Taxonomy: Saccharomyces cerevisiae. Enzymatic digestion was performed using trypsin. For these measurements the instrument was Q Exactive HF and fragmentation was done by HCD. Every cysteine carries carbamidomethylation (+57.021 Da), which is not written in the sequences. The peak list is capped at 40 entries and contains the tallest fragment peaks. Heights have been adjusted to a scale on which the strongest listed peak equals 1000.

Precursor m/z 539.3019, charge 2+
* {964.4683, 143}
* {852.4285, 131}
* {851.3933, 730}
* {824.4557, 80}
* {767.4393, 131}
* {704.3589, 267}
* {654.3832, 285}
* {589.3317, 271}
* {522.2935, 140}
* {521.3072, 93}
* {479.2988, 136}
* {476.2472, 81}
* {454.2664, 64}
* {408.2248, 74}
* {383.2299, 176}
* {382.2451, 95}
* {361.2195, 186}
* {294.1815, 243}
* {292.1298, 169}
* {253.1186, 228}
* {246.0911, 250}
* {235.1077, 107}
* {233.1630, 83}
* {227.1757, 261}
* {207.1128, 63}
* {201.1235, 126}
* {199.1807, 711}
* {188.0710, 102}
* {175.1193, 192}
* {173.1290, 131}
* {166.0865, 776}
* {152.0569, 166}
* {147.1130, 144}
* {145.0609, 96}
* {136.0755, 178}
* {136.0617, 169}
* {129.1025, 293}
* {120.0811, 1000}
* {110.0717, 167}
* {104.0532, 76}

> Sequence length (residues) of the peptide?
Number of residues: 9.

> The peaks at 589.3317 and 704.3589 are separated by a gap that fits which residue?
Observed 115.0272, residue mass 115.0269, matched to aspartate (D).

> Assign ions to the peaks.
120.0811 is immonium F; 175.1193 is y1+; 199.1807 is a2+; 227.1757 is b2+; 361.2195 is y3+; 476.2472 is y4+; 589.3317 is y5+; 704.3589 is y6+

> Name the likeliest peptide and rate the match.
ILFDLDSVR
Confidence: 0.99

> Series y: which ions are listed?
y1, y3, y4, y5 and y6.